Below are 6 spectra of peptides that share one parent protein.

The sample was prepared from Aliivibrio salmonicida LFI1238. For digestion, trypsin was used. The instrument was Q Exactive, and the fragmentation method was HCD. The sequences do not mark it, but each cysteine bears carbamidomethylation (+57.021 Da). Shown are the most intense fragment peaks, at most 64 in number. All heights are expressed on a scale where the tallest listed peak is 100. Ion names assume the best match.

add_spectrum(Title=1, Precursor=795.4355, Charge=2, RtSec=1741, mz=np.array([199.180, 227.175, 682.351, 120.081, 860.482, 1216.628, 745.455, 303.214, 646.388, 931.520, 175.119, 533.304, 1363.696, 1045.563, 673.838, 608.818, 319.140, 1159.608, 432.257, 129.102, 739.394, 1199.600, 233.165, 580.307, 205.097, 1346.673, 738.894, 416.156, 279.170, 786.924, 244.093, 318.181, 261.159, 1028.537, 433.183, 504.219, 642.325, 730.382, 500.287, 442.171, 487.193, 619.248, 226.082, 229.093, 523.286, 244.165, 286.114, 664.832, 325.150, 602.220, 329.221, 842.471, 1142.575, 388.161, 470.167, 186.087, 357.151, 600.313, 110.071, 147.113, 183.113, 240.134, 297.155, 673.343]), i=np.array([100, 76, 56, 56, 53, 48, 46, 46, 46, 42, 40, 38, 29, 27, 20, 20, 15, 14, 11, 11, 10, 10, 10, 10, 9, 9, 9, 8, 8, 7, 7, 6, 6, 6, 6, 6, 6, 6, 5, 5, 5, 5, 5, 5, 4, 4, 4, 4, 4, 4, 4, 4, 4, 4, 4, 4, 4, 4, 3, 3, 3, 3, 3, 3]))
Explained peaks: [(199.180, "a2"), (227.175, "b2"), (682.351, "y12 2+"), (120.081, "immonium F"), (860.482, "y7"), (1216.628, "y11"), (745.455, "y6"), (303.214, "y2"), (646.388, "y5"), (931.520, "y8"), (175.119, "y1"), (533.304, "y4"), (1363.696, "y12"), (1045.563, "y9"), (673.838, "y12-NH3 2+"), (608.818, "y11 2+"), (319.140, "int(FGN)"), (1159.608, "y10"), (432.257, "y3"), (739.394, "y13 2+ iso1"), (1199.600, "y11-NH3"), (233.165, "int(LF-CO)"), (580.307, "y10 2+"), (205.097, "int(FG)"), (1346.673, "y12-NH3"), (738.894, "y13 2+"), (786.924, "parent-NH3 2+"), (318.181, "int(LFG)"), (261.159, "int(LF)"), (1028.537, "y9-NH3"), (433.183, "int(FGNN)"), (642.325, "b6-NH3"), (730.382, "b7"), (229.093, "int(NN)"), (523.286, "y9 2+"), (286.114, "int(GNN)"), (842.471, "y7-H2O"), (1142.575, "y10-NH3"), (186.087, "int(NA)"), (357.151, "int(GNNA)"), (673.343, "y12-H2O 2+")]
Proposed peptide: LLFGNNADVITEKR
Probability: 99%

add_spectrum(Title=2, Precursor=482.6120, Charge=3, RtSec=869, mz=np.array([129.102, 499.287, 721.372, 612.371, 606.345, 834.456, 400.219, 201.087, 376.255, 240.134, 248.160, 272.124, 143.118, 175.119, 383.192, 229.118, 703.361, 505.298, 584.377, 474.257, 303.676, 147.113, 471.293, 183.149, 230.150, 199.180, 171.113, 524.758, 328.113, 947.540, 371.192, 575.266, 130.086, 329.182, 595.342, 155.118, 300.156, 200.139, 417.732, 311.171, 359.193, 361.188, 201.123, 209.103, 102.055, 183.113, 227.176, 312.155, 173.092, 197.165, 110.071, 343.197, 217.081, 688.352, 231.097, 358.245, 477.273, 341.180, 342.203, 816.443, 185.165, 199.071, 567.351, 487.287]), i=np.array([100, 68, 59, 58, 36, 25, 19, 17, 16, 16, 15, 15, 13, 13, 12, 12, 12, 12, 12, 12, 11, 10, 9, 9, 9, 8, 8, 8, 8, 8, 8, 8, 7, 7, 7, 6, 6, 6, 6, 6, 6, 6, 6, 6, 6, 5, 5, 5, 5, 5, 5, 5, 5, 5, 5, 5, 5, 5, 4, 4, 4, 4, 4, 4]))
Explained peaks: [(129.102, "y1-H2O"), (499.287, "b5"), (721.372, "y6"), (612.371, "b6"), (606.345, "y5"), (834.456, "y7"), (400.219, "b4"), (201.087, "int(AE)"), (376.255, "y3"), (248.160, "y2"), (272.124, "int(AEA)"), (143.118, "int(AV-CO)"), (383.192, "b4-NH3"), (229.118, "int(LD)"), (703.361, "y6-H2O"), (505.298, "y4"), (584.377, "a6"), (303.676, "y5 2+"), (147.113, "y1"), (471.293, "a5"), (230.150, "y2-H2O"), (199.180, "int(LL-CO)"), (171.113, "int(AV)"), (947.540, "y8"), (371.192, "int(AEAV)"), (130.086, "y1-NH3"), (329.182, "b3"), (595.342, "b6-NH3"), (300.156, "int(EAV)"), (200.139, "b2"), (417.732, "y7 2+"), (311.171, "b3-H2O"), (359.193, "int(TEK)"), (361.188, "y6 2+"), (201.123, "int(LD-CO)"), (102.055, "immonium E"), (183.113, "b2-NH3"), (227.176, "int(LL)"), (312.155, "b3-NH3"), (173.092, "int(AE-CO)"), (217.081, "int(DT)"), (231.097, "int(TE)"), (358.245, "y3-H2O"), (341.180, "int(TEK-H2O)"), (342.203, "int(LLD)"), (816.443, "y7-H2O"), (199.071, "int(DT-H2O)"), (487.287, "y4-H2O")]
Proposed peptide: KAEAVLLDTEKTK
Probability: 99%

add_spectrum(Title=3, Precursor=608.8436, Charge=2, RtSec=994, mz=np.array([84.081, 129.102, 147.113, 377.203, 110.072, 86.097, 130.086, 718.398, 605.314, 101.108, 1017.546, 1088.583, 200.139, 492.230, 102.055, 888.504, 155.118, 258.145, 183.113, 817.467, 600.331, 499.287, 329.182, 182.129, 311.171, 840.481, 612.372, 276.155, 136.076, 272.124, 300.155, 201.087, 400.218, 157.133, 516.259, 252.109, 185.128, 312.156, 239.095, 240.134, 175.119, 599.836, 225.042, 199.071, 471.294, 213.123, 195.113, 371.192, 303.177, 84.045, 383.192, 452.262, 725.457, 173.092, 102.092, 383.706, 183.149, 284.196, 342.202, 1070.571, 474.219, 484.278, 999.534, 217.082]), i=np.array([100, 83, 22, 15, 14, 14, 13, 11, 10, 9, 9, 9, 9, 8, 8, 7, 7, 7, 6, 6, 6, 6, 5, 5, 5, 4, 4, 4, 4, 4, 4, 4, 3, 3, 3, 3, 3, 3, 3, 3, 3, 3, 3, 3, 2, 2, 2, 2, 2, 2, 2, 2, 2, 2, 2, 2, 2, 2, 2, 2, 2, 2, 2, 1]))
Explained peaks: [(84.081, "immonium K-NH3"), (129.102, "y1-H2O"), (147.113, "y1"), (377.203, "y3"), (86.097, "immonium L/I"), (130.086, "y1-NH3"), (718.398, "y6"), (605.314, "y5"), (101.108, "a1"), (1017.546, "y9"), (1088.583, "y10"), (200.139, "b2"), (492.230, "y4"), (102.055, "immonium E"), (888.504, "y8"), (258.145, "y2-H2O"), (183.113, "b2-NH3"), (817.467, "y7"), (600.331, "parent-NH3 2+"), (499.287, "b5"), (329.182, "b3"), (182.129, "b2-H2O"), (311.171, "b3-H2O"), (840.481, "b8"), (612.372, "b6"), (276.155, "y2"), (272.124, "int(AEA)"), (300.155, "int(EAV)"), (201.087, "int(AE)"), (400.218, "b4"), (312.156, "b3-NH3"), (599.836, "parent-H2O 2+"), (199.071, "int(DT-H2O)"), (471.294, "a5"), (371.192, "int(AEAV)"), (84.045, "immonium E-H2O"), (383.192, "b4-NH3"), (725.457, "b7"), (173.092, "int(AE-CO)"), (284.196, "int(AVL)"), (342.202, "int(LLD)"), (1070.571, "b10"), (474.219, "y4-H2O"), (999.534, "y9-H2O"), (217.082, "int(DT)")]
Proposed peptide: KAEAVLLDTEK
Probability: 99%

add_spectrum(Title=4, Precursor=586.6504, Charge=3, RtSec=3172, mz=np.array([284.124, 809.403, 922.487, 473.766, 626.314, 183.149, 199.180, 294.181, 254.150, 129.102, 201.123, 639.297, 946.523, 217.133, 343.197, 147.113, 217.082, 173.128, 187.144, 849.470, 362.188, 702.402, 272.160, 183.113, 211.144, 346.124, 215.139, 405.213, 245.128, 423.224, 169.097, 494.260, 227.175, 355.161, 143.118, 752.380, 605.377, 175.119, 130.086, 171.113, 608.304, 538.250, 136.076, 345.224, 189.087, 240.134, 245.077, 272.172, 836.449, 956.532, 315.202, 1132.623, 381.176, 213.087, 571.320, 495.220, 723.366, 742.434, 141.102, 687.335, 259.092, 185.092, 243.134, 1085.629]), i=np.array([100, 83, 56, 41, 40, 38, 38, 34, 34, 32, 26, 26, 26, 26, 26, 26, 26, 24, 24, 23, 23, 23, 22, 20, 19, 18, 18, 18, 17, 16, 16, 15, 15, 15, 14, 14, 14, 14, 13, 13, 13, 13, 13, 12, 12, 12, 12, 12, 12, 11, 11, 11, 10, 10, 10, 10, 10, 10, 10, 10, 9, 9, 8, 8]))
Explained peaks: [(284.124, "int(PAD)"), (809.403, "y7"), (922.487, "y8"), (626.314, "b7"), (294.181, "y2"), (254.150, "b3-H2O"), (129.102, "y1-H2O"), (201.123, "b2"), (639.297, "y5"), (343.197, "b4"), (147.113, "y1"), (173.128, "a2"), (272.160, "b3"), (183.113, "b2-H2O"), (346.124, "int(TDE)"), (405.213, "y3-H2O"), (423.224, "y3"), (494.260, "int(PADPI)"), (355.161, "int(APAD)"), (752.380, "y6"), (130.086, "y1-NH3"), (608.304, "b7-H2O"), (538.250, "y4"), (240.134, "int(AAP)"), (836.449, "b9"), (315.202, "a4"), (1132.623, "y10"), (381.176, "int(PADP)"), (723.366, "b8")]
Proposed peptide: ISAAPADPILGLTDEFK
Probability: 99%
Likely co-fragmented peptide: GSLSEEELLEAVKDVHFIGLR (4+, m/z 586.07): y1 175.119, y3 345.224, y5 605.377, y6 742.434, y8 956.532

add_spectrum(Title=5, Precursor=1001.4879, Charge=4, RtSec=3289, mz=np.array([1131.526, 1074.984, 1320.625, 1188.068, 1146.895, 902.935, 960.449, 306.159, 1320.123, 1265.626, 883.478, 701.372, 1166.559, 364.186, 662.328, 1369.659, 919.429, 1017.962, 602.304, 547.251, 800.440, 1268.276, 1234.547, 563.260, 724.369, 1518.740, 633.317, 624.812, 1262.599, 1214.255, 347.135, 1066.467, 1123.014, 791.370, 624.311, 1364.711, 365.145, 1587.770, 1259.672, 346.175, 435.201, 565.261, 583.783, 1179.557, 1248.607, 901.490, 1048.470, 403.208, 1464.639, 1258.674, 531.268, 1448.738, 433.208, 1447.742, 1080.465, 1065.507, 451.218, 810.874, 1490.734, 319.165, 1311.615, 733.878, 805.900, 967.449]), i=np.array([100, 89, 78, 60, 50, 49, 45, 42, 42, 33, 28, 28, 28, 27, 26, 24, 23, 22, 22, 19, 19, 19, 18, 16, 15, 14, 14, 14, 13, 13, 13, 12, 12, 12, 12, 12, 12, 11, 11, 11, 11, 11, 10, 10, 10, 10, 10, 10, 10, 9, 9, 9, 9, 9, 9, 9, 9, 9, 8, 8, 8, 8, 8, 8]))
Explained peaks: [(1131.526, "y18 2+"), (1074.984, "y17 2+"), (1320.625, "y21 2+ iso1"), (1188.068, "y19 2+"), (1146.895, "y30 3+"), (902.935, "y14 2+"), (960.449, "y15 2+"), (306.159, "y2"), (1320.123, "y21 2+"), (1265.626, "b13"), (1166.559, "b12"), (364.186, "b3"), (662.328, "y5"), (1369.659, "y22 2+"), (919.429, "y7"), (1017.962, "y16 2+"), (547.251, "b5-H2O"), (1268.276, "y33 3+"), (1234.547, "y9"), (563.260, "y4"), (724.369, "b15-H2O 2+"), (1518.740, "y26 2+"), (633.317, "b13 2+"), (624.812, "b13-H2O 2+ iso1"), (347.135, "int(YSN-H2O)"), (1066.467, "y17-NH3 2+"), (1123.014, "y18-NH3 2+"), (791.370, "y6"), (624.311, "b13-H2O 2+"), (365.145, "int(YSN)"), (346.175, "b3-H2O"), (435.201, "y3"), (565.261, "b5"), (583.783, "b12 2+"), (1179.557, "y19-NH3 2+"), (1248.607, "b13-NH3"), (1048.470, "y8"), (403.208, "int(PPAH)"), (1464.639, "y11"), (531.268, "int(PPAHGA)"), (1448.738, "b15-H2O iso1"), (433.208, "b4-H2O"), (1447.742, "b15-H2O"), (451.218, "b4"), (810.874, "y12 2+"), (1311.615, "y21-NH3 2+"), (805.900, "b16-H2O 2+")]
Proposed peptide: SIYSNPPAHGAAVVTYILNDDALRTEWEQEVQEMR
Probability: 99%

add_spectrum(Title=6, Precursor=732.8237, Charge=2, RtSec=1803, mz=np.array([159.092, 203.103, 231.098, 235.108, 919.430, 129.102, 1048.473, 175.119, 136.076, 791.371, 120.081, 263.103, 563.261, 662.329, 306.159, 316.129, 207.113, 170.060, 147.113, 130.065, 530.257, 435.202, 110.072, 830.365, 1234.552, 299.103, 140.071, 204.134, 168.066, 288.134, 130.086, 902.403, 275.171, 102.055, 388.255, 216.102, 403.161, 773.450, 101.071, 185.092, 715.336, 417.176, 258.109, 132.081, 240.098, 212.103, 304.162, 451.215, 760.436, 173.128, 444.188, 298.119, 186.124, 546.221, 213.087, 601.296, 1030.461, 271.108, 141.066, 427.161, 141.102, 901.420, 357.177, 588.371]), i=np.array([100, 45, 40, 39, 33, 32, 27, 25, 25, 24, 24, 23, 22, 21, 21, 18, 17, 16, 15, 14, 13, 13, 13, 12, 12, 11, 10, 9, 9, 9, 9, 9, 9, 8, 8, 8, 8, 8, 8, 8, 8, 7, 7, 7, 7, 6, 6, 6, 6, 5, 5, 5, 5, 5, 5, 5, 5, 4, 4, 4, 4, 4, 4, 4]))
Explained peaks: [(159.092, "immonium W"), (203.103, "a2"), (231.098, "b2"), (919.430, "y7"), (1048.473, "y8"), (175.119, "y1"), (791.371, "y6"), (563.261, "y4"), (662.329, "y5"), (306.159, "y2"), (316.129, "int(EW)"), (435.202, "y3"), (1234.552, "y9"), (288.134, "int(EW-CO)"), (102.055, "immonium E"), (101.071, "immonium Q"), (417.176, "b3"), (258.109, "int(EQ)"), (240.098, "int(EQ-H2O)"), (451.215, "y7-H2O 2+"), (444.188, "int(WEQ)"), (298.119, "int(EW-H2O)"), (546.221, "b4"), (213.087, "b2-H2O"), (901.420, "y7-H2O"), (357.177, "int(QEV)")]
Proposed peptide: TEWEQEVQEMR
Probability: 99%

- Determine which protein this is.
  Aminotransferase (aspC, B6EMI6).

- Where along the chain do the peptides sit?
  ISAAPADPILGLTDEFK (8-24), KAEAVLLDTEK (54-64), KAEAVLLDTEKTK (54-66), LLFGNNADVITEKR (84-97), SIYSNPPAHGAAVVTYILNDDALRTEWEQEVQEMR (284-318), TEWEQEVQEMR (308-318).

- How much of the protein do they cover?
  Sequence coverage is 20% (79 of 399 residues).